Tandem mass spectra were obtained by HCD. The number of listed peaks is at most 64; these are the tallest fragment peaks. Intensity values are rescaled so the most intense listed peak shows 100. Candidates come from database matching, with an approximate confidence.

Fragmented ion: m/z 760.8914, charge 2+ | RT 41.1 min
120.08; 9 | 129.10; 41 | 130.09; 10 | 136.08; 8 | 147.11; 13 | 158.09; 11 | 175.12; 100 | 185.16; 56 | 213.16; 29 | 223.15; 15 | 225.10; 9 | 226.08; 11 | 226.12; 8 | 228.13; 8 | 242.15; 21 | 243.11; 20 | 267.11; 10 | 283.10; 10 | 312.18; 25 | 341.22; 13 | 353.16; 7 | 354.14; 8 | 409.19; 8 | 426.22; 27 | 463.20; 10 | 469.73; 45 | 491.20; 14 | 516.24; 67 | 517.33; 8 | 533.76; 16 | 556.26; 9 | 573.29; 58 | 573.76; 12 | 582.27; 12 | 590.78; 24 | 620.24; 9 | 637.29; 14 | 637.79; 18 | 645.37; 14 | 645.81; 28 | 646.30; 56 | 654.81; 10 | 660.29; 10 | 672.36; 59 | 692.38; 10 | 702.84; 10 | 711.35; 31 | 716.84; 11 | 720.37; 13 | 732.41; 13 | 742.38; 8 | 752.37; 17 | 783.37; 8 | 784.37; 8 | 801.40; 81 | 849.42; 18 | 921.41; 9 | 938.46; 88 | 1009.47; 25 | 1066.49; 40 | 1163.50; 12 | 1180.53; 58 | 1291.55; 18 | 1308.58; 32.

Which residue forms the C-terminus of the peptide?
Arginine, written R.

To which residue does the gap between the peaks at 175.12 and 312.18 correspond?
Spacing 137.06 -> histidine (H), residue mass 137.06.

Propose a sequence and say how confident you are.
VLQNGAHEVFNHR, probability 0.99

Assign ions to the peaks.
175.12: y1
938.46: y7
801.40: y6
672.36: y5
573.29: y4
185.16: a2
646.30: y11-NH3²⁺
469.73: y7²⁺
711.35: y12²⁺
213.16: b2
645.81: y11-H2O²⁺
426.22: y3
312.18: y2
590.78: y10²⁺
242.15: int. LQ
243.11: int. QN
849.42: b8
752.37: p-NH3²⁺
533.76: y9²⁺
341.22: b3
720.37: b7
582.27: y10-NH3²⁺
158.09: y1-NH3
702.84: y12-NH3²⁺
654.81: y11²⁺
267.11: int. HE
692.38: a7
120.08: imm. F
556.26: y4-NH3
409.19: y3-NH3
784.37: y6-NH3

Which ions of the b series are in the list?
b2, b3, b7 and b8.

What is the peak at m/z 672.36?
The m/z 672.36 peak is y5, meaning the last 5 residues (VFNHR), charge 1+.

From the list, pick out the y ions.
y1, y2, y3, y4, y5, y6, y7, y9, y10, y11 and y12.